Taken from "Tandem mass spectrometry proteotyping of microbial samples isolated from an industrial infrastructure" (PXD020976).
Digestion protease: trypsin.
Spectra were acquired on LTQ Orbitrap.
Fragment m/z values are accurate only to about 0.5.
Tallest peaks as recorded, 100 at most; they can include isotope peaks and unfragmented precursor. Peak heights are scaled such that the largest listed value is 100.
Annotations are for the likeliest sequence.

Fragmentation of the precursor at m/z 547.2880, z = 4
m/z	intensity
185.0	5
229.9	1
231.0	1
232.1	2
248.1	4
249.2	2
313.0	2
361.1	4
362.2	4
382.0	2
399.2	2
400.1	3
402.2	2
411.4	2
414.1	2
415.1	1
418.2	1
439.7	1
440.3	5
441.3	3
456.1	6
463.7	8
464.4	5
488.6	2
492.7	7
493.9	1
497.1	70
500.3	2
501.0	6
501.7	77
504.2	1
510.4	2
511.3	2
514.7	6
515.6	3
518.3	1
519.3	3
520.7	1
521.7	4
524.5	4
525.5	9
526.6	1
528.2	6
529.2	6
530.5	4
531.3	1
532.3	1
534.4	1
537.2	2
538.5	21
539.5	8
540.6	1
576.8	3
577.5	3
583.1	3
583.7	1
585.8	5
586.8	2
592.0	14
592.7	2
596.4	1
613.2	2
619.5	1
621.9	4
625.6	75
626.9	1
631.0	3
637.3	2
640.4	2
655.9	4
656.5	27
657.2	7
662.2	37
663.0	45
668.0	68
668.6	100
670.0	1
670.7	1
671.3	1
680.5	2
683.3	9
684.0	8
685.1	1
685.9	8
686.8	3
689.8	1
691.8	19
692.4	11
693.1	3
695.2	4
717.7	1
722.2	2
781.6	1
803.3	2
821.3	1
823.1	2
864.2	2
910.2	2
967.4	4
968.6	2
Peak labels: 440.3: y4; 463.7: y9++; 683.3: y13++; 501.7: y14+++ +H; 592.0: y17+++ +QAA; 625.6: y18+++ +T; 668.0: y19+++ +Q; 691.8: y20+++ +A; 185.0: b2 +LA; 414.1: b4 +QT; 631.0: b12++; 656.5: a7; 525.5: y15+++ or b5-NH3
ID: LAQTQAAHPVQDGTKAEPAPR (confidence 0.99)
Calculated monoisotopic mass: 2185.1240 Da
Mass error: -0.5 ppm
Share of listed intensity explained: 39%
Backbone bonds with an ion: 8 of 20
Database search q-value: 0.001
Protein match: NlpBDapX family lipoprotein (Rpic_0988, B2U9D9)